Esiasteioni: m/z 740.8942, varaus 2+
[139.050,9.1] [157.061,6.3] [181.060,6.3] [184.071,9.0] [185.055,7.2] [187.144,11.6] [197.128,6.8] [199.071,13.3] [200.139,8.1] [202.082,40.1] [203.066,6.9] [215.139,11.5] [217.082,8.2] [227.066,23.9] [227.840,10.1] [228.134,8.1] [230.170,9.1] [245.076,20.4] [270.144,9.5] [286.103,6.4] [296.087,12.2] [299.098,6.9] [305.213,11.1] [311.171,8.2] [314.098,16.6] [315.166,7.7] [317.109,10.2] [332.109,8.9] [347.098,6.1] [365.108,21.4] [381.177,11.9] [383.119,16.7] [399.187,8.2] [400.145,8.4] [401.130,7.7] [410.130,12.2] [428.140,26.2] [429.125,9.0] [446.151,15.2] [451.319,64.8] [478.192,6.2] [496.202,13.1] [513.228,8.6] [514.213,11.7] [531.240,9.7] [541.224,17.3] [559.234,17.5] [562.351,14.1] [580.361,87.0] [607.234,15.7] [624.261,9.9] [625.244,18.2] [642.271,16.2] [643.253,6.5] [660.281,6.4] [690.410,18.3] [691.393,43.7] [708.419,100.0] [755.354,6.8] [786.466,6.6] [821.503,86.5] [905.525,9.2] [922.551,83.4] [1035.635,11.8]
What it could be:
* EDSNLTLQEK[+304.2071], confident, 99%
Error: -0.2 ppm; Intensity explained: 76%; Bond coverage: 8 of 9; Protein match: Ras GTPase-activating-like protein IQGAP1 (IQGAP1, P46940); Taxon: Homo sapiens; Precursor neutral mass: 1479.774 Da
Annotation:
* 184.071 = int(SN-H2O)
* 185.055 = int(DS-H2O)
* 187.144 = int(LT-CO)
* 197.128 = int(LT-H2O)
* 200.139 = int(NL-CO)
* 202.082 = int(SN)
* 203.066 = int(DS)
* 215.139 = int(LT)
* 217.082 = a(2)
* 227.066 = b(2)-H2O
* 228.134 = int(NL)
* 245.076 = b(2)
* 299.098 = int(DSN-H2O)
* 305.213 = tag ion
* 314.098 = b(3)-H2O
* 315.166 = int(SNL)
* 317.109 = int(DSN)
* 332.109 = b(3)
* 428.140 = b(4)-H2O
* 429.125 = b(4)-NH3
* 446.151 = b(4)
* 451.319 = y(1)
* 531.240 = a(5)
* 541.224 = b(5)-H2O
* 559.234 = b(5)
* 562.351 = y(2)-H2O
* 580.361 = y(2)
* 642.271 = b(6)-H2O
* 643.253 = b(6)-NH3
* 660.281 = b(6)
* 690.410 = y(3)-H2O
* 691.393 = y(3)-NH3
* 708.419 = y(3)
* 755.354 = b(7)-H2O
* 821.503 = y(4)
* 905.525 = y(5)-NH3
* 922.551 = y(5)
* 1035.635 = y(6)

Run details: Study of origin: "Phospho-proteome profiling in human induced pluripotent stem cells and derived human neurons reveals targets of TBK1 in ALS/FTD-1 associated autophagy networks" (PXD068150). The sample was obtained from Homo sapiens. Sample conditions: method: TMTpro 18-plex, Orbitrap HCD MS2. Proteins were digested with trypsin. The technique used to fragment the peptides was HCD.